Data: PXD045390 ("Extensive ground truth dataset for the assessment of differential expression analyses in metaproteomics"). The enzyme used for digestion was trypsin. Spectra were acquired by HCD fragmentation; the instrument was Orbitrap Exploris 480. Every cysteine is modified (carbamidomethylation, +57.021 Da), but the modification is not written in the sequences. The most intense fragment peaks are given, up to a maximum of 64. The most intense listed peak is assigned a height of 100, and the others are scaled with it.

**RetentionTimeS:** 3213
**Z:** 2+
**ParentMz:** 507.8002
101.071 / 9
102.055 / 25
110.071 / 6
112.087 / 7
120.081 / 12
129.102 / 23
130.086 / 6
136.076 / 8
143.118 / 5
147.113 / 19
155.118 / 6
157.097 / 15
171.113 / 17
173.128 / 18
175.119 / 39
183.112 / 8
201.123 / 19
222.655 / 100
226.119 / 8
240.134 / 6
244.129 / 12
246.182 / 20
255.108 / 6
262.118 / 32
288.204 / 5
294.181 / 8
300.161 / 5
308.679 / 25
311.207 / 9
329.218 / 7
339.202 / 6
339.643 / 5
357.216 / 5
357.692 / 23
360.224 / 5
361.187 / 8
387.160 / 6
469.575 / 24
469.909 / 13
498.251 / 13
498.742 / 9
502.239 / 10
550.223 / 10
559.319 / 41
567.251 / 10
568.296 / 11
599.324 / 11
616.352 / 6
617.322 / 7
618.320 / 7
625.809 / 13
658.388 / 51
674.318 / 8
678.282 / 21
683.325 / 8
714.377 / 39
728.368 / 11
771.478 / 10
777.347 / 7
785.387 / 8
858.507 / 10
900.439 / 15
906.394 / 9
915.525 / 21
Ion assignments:
147.113  y1 +K
559.319  y5
658.388  y6 +V
771.478  y7 +I
858.507  y8 +S
915.525  y9 +G
157.097  b2 +VG
244.129  b3 +S
357.216  b4 +I
130.086  y1-NH3
226.119  b3-H2O
339.202  b4-H2O
129.102  a2
329.218  a4
101.071  Q immonium
Candidate: VGSIVGQNLK
Reliability: 0.99
Calculated mass: 1013.5869 Da
Measured neutral mass: 1013.586 Da